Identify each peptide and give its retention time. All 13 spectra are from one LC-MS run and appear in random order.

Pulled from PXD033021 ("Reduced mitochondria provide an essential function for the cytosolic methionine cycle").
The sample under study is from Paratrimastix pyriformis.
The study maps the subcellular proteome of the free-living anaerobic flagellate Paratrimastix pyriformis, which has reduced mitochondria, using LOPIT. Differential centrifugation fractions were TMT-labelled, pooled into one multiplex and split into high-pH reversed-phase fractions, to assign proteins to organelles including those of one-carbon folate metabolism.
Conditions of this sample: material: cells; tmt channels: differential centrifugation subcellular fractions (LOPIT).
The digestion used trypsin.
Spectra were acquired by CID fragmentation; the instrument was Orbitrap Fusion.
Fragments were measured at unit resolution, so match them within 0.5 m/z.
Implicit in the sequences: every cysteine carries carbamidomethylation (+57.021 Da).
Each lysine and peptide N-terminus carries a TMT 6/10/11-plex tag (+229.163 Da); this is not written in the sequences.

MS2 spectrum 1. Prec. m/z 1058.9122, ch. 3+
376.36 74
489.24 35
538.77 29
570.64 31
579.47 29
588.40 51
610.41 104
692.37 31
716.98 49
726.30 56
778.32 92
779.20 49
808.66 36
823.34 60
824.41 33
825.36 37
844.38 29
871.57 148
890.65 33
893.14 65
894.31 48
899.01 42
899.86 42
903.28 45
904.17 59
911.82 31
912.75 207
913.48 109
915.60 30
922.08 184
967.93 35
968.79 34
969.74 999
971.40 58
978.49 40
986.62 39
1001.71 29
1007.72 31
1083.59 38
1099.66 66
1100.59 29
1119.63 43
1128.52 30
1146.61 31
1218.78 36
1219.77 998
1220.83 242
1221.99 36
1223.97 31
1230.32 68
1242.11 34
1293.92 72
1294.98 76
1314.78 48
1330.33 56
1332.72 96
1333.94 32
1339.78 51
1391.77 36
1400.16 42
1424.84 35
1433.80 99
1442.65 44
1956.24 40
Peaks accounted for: {"376.36": "y1", "588.40": "b4", "610.41": "y8 2+", "778.32": "b13 2+", "871.57": "b15 2+", "915.60": "b7", "922.08": "b16 2+ or y14-H2O 2+", "969.74": "b17-H2O 2+", "978.49": "b17 2+", "986.62": "b8", "1007.72": "y6", "1099.66": "b9", "1100.59": "b9 isotope", "1219.77": "y8", "1220.83": "y8 isotope", "1332.72": "y9", "1424.84": "b12-H2O", "1433.80": "y10", "1442.65": "b12", "1956.24": "b17"}
ID: SLSAEPTALSQQLDATIPDLFEELK, very high
RT (min): 178.1

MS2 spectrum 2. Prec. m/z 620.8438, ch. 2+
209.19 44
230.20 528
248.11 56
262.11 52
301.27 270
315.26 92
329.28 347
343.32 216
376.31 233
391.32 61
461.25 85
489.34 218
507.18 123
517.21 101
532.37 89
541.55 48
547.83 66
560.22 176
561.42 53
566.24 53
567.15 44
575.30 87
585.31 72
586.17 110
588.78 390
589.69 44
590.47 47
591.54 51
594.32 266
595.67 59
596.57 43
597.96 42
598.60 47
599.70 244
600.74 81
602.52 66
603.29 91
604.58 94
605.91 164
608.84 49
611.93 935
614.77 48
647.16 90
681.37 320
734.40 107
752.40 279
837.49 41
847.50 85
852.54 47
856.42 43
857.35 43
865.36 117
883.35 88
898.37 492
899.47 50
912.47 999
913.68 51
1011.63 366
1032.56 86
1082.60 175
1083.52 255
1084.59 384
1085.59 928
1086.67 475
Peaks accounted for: {"301.27": "a1", "329.28": "b1", "376.31": "y1", "461.25": "a2", "489.34": "b2", "507.18": "y2", "532.37": "a3", "560.22": "b3", "561.42": "b3 isotope", "594.32": "y3", "611.93": "p-H2O 2+", "681.37": "y4", "734.40": "b5", "752.40": "y5", "837.49": "a6", "865.36": "b6", "912.47": "y6"}
ID: VCASSMK, very high
RT (min): 59.4

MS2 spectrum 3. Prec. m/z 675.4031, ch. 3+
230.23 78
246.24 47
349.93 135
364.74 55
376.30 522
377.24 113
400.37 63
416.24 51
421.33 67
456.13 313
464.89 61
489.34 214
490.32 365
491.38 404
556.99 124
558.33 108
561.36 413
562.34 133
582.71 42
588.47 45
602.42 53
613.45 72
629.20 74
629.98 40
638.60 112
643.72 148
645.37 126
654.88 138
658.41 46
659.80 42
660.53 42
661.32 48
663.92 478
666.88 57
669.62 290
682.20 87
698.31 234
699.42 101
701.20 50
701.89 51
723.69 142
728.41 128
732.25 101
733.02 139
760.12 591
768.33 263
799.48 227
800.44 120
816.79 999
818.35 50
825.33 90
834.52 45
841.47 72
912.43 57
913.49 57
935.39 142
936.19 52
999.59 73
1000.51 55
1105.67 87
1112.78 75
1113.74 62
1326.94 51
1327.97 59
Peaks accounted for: {"349.93": "y4 2+", "376.30": "y1", "377.24": "y1 isotope", "400.37": "y5 2+", "416.24": "b2", "464.89": "b8 2+", "490.32": "y2", "491.38": "b9-H2O 2+", "556.99": "b10 2+", "558.33": "b4", "561.36": "y3", "562.34": "y3 isotope", "613.45": "b11 2+", "654.88": "b12-H2O 2+", "663.92": "b12 2+", "669.62": "p-H2O 3+", "698.31": "y4", "699.42": "y4 isotope", "723.69": "b13-H2O 2+", "728.41": "b6", "732.25": "b13 2+", "768.33": "b14 2+", "799.48": "y5", "800.44": "y5 isotope", "825.33": "b15 2+ or y15-NH3 2+", "841.47": "b7", "912.43": "y6", "999.59": "b9", "1000.51": "b9 isotope", "1112.78": "b10", "1113.74": "b10 isotope"}
ID: EGAALGLSALLTHANK, very high
RT (min): 113.5

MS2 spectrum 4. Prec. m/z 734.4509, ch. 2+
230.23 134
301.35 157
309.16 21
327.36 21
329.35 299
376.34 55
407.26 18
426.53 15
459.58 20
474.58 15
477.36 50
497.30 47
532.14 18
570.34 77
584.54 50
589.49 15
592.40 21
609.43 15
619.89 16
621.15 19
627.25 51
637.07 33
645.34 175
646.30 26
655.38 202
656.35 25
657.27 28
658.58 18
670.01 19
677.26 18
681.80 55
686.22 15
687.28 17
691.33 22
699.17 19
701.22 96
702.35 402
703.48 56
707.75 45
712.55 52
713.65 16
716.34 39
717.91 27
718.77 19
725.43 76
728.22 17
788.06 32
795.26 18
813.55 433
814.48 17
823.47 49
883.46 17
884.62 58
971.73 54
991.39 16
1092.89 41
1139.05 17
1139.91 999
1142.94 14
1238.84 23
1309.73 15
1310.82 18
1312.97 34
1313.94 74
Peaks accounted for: {"301.35": "a1", "329.35": "b1", "376.34": "y1", "477.36": "y2", "497.30": "b3", "570.34": "y10 2+", "584.54": "b4", "645.34": "y4", "646.30": "y4 isotope", "655.38": "b5", "656.35": "b5 isotope", "716.34": "y5", "725.43": "p-H2O 2+", "813.55": "y6", "814.48": "y6 isotope", "823.47": "b7", "884.62": "y7", "971.73": "y8", "1092.89": "b10", "1139.91": "y10"}
ID: VPASAPAPATK, very high
RT (min): 69.9

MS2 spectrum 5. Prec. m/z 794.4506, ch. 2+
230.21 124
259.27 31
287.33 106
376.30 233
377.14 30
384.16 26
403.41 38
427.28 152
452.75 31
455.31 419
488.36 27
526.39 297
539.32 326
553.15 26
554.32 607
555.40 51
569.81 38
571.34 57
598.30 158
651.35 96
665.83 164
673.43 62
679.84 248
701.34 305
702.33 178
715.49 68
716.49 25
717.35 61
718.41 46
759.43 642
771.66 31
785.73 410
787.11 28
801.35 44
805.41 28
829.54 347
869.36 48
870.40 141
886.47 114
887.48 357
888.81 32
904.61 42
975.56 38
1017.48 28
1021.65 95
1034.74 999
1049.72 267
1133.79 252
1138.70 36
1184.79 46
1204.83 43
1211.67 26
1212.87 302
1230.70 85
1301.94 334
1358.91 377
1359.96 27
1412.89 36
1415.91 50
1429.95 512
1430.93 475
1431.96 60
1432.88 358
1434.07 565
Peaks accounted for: {"259.27": "a1", "287.33": "b1", "376.30": "y1", "377.14": "y1 isotope", "384.16": "b2", "427.28": "a3", "455.31": "b3", "526.39": "a4", "539.32": "y2", "554.32": "b4", "555.40": "b4 isotope", "651.35": "y9 2+", "673.43": "a5", "701.34": "b5", "759.43": "y4", "785.73": "p-H2O 2+", "829.54": "b6", "870.40": "y5-NH3", "886.47": "b7", "887.48": "y5", "1017.48": "y6-NH3", "1021.65": "a8", "1034.74": "y6", "1049.72": "b8", "1133.79": "y7", "1204.83": "y8", "1212.87": "b9", "1301.94": "y9"}
ID: GPAVFQGYYK, very high
RT (min): 96.8

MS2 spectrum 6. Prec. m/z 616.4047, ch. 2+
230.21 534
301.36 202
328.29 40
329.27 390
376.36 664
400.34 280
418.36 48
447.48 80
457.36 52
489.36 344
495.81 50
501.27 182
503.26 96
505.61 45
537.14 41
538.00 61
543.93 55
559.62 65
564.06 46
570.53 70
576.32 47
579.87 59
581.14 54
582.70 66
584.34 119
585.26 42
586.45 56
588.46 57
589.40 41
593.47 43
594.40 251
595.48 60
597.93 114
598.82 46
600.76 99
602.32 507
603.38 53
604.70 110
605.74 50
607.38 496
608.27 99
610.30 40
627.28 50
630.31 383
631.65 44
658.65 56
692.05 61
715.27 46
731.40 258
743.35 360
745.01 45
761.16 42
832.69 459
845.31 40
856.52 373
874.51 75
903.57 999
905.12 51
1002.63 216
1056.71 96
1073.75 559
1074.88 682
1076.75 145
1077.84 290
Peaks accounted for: {"301.36": "a1", "329.27": "b1", "376.36": "y1", "400.34": "b2", "489.36": "y2", "501.27": "b3", "584.34": "y3-H2O", "585.26": "y3-H2O isotope", "602.32": "y3", "603.38": "y3 isotope", "607.38": "p-H2O 2+", "630.31": "b4", "731.40": "y4", "743.35": "b5", "832.69": "y5", "856.52": "b6", "903.57": "y6"}
ID: VATELLK, very high
RT (min): 94.5

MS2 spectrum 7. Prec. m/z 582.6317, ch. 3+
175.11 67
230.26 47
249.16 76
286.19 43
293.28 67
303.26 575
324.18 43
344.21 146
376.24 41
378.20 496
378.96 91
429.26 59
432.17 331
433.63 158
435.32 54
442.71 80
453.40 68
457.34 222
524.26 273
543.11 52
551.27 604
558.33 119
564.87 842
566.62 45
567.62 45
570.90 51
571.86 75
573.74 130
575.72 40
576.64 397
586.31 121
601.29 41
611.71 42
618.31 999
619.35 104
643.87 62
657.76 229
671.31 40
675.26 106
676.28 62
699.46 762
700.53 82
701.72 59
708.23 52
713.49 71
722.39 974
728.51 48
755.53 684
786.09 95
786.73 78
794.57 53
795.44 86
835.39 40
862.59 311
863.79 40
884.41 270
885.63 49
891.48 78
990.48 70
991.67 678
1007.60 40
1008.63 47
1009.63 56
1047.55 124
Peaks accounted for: {"175.11": "y1", "286.19": "y2-NH3", "303.26": "y2", "344.21": "b1", "378.20": "y5 2+", "429.26": "a2", "432.17": "y3", "442.71": "y6 2+", "457.34": "b2", "524.26": "y7 2+", "558.33": "a3", "564.87": "b7 2+", "576.64": "p-H2O 3+", "586.31": "b3", "601.29": "y4-NH3", "618.31": "y4", "619.35": "y4 isotope", "657.76": "b8 2+", "699.46": "b4", "700.53": "b4 isotope", "722.39": "b9 2+", "755.53": "y5", "862.59": "b5", "884.41": "y6", "991.67": "b6", "1047.55": "y7"}
ID: NIEIYEHWEQR, very high
RT (min): 85.4

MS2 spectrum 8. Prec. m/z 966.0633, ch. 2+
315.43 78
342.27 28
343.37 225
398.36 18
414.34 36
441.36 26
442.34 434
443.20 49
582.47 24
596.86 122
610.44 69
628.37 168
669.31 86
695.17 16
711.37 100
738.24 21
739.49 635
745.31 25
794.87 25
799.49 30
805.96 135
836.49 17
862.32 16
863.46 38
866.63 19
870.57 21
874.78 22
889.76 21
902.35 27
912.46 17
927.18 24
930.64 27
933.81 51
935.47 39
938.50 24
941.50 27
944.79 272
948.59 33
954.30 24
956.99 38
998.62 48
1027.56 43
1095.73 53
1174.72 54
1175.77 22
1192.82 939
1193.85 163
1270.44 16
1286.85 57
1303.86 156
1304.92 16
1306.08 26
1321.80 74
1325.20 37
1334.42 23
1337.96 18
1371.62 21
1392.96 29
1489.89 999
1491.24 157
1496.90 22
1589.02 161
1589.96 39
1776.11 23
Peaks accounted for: {"315.43": "a1", "342.27": "y3-NH3", "343.37": "b1", "414.34": "a2", "442.34": "b2", "443.20": "b2 isotope", "582.47": "a4", "596.86": "y12 2+", "628.37": "y6", "711.37": "a5", "739.49": "b5", "870.57": "y8", "933.81": "b7", "941.50": "y9", "998.62": "y10", "1095.73": "y11", "1192.82": "y12", "1193.85": "y12 isotope", "1303.86": "b11", "1304.92": "b11 isotope", "1321.80": "y13", "1392.96": "y14", "1489.89": "y15", "1589.02": "y16", "1589.96": "y16 isotope"}
ID: IVPAEPPGALEPTAIAR, very high
RT (min): 116.1

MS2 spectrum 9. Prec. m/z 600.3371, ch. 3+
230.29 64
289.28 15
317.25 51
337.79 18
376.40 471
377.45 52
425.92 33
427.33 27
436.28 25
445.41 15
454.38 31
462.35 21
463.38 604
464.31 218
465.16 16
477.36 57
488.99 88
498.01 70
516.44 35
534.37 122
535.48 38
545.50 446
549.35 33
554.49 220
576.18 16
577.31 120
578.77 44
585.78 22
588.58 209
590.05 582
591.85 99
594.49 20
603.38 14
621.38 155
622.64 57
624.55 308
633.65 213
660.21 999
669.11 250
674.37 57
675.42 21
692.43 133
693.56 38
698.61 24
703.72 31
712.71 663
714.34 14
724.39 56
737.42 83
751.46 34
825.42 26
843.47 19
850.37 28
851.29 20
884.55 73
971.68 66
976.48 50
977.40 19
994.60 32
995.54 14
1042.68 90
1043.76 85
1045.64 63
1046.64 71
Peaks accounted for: {"317.25": "b1", "376.40": "y1", "377.45": "y1 isotope", "454.38": "b7 2+", "463.38": "y2", "464.31": "y2 isotope", "488.99": "b8-H2O 2+", "498.01": "b8 2+", "534.37": "y3", "535.48": "y3 isotope", "545.50": "b9-H2O 2+", "554.49": "b9 2+", "590.05": "b10 2+", "621.38": "y4", "624.55": "b11-H2O 2+", "633.65": "b11 2+", "660.21": "b12-H2O 2+", "669.11": "b12 2+", "674.37": "y5-H2O", "692.43": "y5", "693.56": "y5 isotope", "712.71": "b13 2+", "751.46": "b5", "850.37": "b6", "851.29": "b6 isotope", "976.48": "b8-H2O", "977.40": "b8-H2O isotope", "994.60": "b8", "995.54": "b8 isotope"}
ID: SASEFVGSIASASK, very high
RT (min): 103.5

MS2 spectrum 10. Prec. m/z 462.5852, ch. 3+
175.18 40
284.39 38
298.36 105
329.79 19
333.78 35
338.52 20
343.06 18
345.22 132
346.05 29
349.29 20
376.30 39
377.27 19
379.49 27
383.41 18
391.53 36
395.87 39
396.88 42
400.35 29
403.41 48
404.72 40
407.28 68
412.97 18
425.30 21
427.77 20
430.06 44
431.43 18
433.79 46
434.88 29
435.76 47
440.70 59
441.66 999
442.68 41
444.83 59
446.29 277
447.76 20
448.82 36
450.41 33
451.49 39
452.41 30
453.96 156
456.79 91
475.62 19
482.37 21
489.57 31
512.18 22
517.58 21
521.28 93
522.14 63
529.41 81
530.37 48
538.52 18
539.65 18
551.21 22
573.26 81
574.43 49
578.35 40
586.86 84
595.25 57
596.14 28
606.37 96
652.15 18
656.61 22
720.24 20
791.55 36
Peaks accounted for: {"175.18": "y1", "298.36": "b3 2+", "345.22": "b1", "407.28": "b5 2+", "435.76": "b6 2+", "456.79": "p-H2O 3+", "521.28": "y9 2+", "573.26": "y5", "595.25": "b3", "596.14": "b3 isotope", "606.37": "b9 2+"}
ID: DLHAM(ox)GLIDR, very high
RT (min): 84.7

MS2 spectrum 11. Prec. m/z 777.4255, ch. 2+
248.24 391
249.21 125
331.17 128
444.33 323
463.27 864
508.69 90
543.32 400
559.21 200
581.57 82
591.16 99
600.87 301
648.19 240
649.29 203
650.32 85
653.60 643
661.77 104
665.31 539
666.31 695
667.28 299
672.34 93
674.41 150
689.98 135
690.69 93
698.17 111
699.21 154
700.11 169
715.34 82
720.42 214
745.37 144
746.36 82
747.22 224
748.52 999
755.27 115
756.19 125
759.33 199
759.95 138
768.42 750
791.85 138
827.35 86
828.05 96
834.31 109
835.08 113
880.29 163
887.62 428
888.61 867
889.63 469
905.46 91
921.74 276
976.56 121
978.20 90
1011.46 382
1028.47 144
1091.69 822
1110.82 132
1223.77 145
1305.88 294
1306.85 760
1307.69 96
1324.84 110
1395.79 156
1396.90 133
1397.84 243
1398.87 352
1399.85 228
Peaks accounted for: {"331.17": "b1", "444.33": "b2", "463.27": "y2", "543.32": "b3", "674.41": "b4", "720.42": "y5", "768.42": "p-H2O 2+", "834.31": "b5", "880.29": "y6", "905.46": "b6", "976.56": "b7", "1011.46": "y7", "1223.77": "y9"}
ID: TLVMCAADSK, very high
RT (min): 86.1

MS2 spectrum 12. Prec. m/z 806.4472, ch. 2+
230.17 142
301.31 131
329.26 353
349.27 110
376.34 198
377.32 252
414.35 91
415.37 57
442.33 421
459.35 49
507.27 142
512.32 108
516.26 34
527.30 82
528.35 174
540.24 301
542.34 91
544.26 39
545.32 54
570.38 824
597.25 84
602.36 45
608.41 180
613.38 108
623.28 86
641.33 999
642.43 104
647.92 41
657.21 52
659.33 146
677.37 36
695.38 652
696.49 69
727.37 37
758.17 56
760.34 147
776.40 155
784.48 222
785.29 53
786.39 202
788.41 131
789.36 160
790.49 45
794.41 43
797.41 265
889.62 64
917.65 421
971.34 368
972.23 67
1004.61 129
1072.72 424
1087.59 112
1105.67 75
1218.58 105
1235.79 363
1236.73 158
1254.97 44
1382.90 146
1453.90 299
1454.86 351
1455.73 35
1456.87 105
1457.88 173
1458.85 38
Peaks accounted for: {"349.27": "a1", "376.34": "y1", "377.32": "b1", "507.27": "y2", "512.32": "a2", "540.24": "b2", "608.41": "y3", "613.38": "a3", "623.28": "b3-H2O", "641.33": "b3", "642.43": "b3 isotope", "677.37": "y4-H2O", "695.38": "y4", "696.49": "y4 isotope", "786.39": "b4-H2O", "797.41": "p-H2O 2+", "889.62": "a5", "917.65": "b5", "971.34": "y6", "972.23": "y6 isotope", "1004.61": "b6", "1072.72": "y7", "1087.59": "b7-H2O", "1105.67": "b7", "1218.58": "b8-H2O or y8-NH3", "1235.79": "y8"}
ID: FYTYISTMK, very high
RT (min): 118.0

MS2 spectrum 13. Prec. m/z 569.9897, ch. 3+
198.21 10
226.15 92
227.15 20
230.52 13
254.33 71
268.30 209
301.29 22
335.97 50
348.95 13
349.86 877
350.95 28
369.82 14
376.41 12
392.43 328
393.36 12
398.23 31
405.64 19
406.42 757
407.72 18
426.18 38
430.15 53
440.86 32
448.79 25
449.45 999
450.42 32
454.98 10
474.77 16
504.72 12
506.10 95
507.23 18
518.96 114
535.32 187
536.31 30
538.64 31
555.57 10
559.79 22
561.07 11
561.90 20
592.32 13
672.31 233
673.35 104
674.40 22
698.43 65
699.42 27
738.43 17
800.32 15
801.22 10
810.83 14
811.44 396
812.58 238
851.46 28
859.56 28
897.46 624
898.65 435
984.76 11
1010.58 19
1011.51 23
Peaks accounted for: {"268.30": "b3 2+", "301.29": "b1", "349.86": "b4 2+", "398.23": "b2", "406.42": "b5 2+", "449.45": "y7 2+", "506.10": "y8 2+", "518.96": "b7 2+", "535.32": "b3", "536.31": "b3 isotope", "672.31": "y5", "673.35": "y5 isotope", "698.43": "b4", "699.42": "b4 isotope", "811.44": "b5", "812.58": "b5 isotope", "897.46": "y7", "898.65": "y7 isotope", "1010.58": "y8"}
ID: APHYIPQPTWIR, very high
RT (min): 90.7